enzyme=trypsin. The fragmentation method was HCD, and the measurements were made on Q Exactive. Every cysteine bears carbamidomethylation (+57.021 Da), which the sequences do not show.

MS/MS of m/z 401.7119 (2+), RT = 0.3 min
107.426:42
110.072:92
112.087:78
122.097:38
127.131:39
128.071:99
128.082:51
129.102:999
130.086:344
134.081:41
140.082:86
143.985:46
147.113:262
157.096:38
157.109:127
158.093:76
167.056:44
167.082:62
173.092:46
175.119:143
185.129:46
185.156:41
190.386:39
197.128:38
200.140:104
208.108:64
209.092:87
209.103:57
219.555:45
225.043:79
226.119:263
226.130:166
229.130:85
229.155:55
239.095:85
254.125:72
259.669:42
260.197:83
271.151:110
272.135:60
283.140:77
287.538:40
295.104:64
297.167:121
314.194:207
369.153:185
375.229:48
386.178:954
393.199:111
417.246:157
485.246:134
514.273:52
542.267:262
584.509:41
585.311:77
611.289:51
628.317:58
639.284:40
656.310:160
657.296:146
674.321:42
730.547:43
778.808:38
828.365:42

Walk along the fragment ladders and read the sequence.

The neutral mass of the precursor (m/z 401.7119, 2+) is 801.409 Da.

The b ladder begins at 1.007 (a proton) and is read from the N-terminus:
b2 271.151: +270.144 = tentatively N + R, order unknown
b3 386.178: +115.027 = D
b4 485.246: +99.068 = V
b5 542.267: +57.021 = G
b6 656.310: +114.043 = N
The whole peptide (MH+ - H2O) lies 128.10 above the last b ion, matching K

Putting the steps together: [270.144]DVGNK. This is not a full sequence.

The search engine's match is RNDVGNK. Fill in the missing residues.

RN weighs 270.144, for the gap of 270.144.
The whole peptide comes to 801.409 Da, against 801.409 measured.

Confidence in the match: confident
Peaks accounted for: 112.087 immonium R-NH3, 129.102 y1-H2O, 130.086 y1-NH3, 147.113 y1, 254.125 b2-NH3, 271.151 b2, 369.153 b3-NH3, 386.178 b3, 393.199 prec-NH3²⁺, 417.246 y4, 485.246 b4, 514.273 a5, 542.267 b5, 628.317 a6, 639.284 b6-NH3, 656.310 b6